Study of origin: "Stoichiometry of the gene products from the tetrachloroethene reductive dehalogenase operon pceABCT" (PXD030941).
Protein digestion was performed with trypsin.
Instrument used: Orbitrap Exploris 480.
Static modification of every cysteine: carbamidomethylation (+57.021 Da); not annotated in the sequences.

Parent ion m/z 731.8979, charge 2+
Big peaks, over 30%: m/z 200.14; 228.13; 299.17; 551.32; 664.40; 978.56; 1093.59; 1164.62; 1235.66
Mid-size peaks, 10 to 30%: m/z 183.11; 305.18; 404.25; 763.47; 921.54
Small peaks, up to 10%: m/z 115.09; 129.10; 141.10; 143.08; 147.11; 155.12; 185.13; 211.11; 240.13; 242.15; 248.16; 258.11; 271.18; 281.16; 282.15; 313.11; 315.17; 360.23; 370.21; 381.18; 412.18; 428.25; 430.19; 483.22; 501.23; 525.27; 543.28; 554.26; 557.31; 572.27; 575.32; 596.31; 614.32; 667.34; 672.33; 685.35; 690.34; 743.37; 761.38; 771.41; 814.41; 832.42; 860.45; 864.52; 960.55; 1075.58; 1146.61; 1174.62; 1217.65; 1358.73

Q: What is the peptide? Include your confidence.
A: NLAADGGTVLFVGTK (99%)

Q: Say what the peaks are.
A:
147.11: y1 +K
248.16: y2 +T
305.18: y3 +G
404.25: y4 +V
551.32: y5 +F
664.40: y6 +L
763.47: y7 +V
864.52: y8 +T
921.54: y9 +G
978.56: y10 +G
1093.59: y11 +D
1164.62: y12 +A
1235.66: y13 +A
228.13: b2 +NL
299.17: b3 +A
370.21: b4 +A
129.10: y1-18
960.55: y10-18
1075.58: y11-18
1146.61: y12-18
1217.65: y13-18
211.11: b2-17
281.16: b3-18
282.15: b3-17
200.14: a2
271.18: a3
115.09: internal AA-28
143.08: internal AA
185.13: internal LA
258.11: internal AAD
315.17: internal GGTV
360.23: internal VLF